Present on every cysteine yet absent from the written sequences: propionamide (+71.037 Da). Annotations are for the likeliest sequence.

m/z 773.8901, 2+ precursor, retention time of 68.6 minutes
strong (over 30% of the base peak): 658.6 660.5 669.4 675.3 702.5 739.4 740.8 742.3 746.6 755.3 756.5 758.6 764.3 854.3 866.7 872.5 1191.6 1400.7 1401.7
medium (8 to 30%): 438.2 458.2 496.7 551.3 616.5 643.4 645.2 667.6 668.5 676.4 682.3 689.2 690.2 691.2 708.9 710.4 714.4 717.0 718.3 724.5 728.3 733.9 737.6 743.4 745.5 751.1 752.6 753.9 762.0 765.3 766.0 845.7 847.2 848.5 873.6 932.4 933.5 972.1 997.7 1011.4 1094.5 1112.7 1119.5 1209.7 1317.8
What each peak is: -
Peptide: none found
Neutral mass: 1545.766 Da

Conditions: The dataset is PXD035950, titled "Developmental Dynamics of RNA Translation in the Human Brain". organism=Homo sapiens. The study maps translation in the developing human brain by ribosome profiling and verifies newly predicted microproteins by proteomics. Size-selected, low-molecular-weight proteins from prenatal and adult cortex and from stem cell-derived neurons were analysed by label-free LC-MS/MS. Protease for the digest: trypsin. Data were collected with CID fragmentation on LTQ Orbitrap Velos. The fragment scans are low resolution (about ±0.5 m/z).